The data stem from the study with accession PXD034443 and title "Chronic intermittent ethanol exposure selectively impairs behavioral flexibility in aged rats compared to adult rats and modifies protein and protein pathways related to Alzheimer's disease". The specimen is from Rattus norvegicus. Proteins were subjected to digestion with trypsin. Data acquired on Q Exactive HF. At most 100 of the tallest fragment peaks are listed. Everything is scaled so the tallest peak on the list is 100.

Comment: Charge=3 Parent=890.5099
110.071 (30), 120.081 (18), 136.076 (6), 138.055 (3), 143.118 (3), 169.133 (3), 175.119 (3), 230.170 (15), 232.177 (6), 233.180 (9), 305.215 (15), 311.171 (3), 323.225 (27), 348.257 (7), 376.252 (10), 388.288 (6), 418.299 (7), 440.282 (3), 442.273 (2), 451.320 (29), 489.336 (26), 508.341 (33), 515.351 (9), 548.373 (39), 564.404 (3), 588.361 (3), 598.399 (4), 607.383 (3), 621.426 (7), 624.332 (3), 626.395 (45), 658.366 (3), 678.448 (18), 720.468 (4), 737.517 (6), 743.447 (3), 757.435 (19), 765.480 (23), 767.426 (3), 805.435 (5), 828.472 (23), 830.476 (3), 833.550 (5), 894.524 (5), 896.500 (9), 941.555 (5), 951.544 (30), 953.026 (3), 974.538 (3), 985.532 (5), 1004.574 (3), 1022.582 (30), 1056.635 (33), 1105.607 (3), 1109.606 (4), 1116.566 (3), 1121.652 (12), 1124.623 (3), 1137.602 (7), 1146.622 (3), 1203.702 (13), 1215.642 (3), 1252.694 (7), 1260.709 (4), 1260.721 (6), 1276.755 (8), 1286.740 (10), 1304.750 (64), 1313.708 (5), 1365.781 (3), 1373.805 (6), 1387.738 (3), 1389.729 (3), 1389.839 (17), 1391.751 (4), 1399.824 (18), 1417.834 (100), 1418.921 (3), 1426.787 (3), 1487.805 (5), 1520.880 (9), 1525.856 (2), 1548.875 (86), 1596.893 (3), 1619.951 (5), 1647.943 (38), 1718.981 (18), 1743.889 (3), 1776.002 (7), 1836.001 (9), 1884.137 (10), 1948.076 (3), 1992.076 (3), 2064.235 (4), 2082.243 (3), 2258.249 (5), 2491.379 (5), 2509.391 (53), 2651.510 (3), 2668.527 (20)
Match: [TMTpro]-K[TMTpro]GFDFTLMVAGESGLGK[TMTpro]
Confidence in the match: secure, 99%
Calculated mass: 2668.5080 Da
Precursor mass error: -0.0 ppm
Share of listed intensity explained: 55%
Bonds covered: 14 of 16
Measured neutral mass: 2668.508 Da
Explained peaks:
- immonium F, 120.081
- intact tag, 305.215
- y1, 451.320
- y2, 508.341
- y3, 621.426
- y4, 678.448
- b1, 737.517
- y5, 765.480
- y6, 894.524
- y7, 951.544
- b12(2+), 953.026
- y8-18, 1004.574
- y8, 1022.582
- b4, 1056.635
- y9, 1121.652
- b5, 1203.702
- y10, 1252.694
- a6, 1276.755
- b6-18, 1286.740
- b6, 1304.750
- y11, 1365.781
- a7, 1389.839
- b7-18, 1399.824
- b7, 1417.834
- a8, 1520.880
- b8, 1548.875
- a9, 1619.951
- b9, 1647.943
- b10, 1718.981
- b11, 1776.002
- b13, 1992.076